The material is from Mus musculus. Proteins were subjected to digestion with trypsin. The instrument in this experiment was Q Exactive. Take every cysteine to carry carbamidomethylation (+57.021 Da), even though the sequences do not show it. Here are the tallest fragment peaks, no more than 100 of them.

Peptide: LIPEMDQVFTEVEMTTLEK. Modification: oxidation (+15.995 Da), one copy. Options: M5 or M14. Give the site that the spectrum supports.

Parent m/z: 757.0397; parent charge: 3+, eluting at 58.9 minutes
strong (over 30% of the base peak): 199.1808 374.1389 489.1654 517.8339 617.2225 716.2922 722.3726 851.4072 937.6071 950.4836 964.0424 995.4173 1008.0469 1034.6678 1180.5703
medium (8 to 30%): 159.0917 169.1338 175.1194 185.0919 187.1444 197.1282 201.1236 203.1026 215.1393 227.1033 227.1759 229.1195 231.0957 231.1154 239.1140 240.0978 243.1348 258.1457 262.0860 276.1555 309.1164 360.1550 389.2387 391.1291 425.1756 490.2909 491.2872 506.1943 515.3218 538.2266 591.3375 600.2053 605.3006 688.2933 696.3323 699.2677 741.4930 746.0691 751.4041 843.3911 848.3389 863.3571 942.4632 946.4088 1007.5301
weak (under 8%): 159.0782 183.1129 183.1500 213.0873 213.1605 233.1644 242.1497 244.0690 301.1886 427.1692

The modification lies on M5, hence LIPEM[Oxidation]DQVFTEVEMTTLEK. The fragment evidence, y6 at 722.3726, y7 at 851.4072 and y8 at 950.4836, agrees with M5 but not with M14.

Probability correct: 0.99
Assignments: 199.1808 a2, 227.1759 b2, 258.1457 y2-H2O, 276.1555 y2, 374.1389 int PEM[Oxidation], 389.2387 y3, 391.1291 int M[Oxidation]DQ, 489.1654 int PEM[Oxidation]D, 490.2909 y4, 591.3375 y5, 617.2225 int PEM[Oxidation]DQ, 716.2922 int PEM[Oxidation]DQV, 722.3726 y6, 843.3911 b7, 851.4072 y7, 942.4632 b8, 950.4836 y8, 1180.5703 y10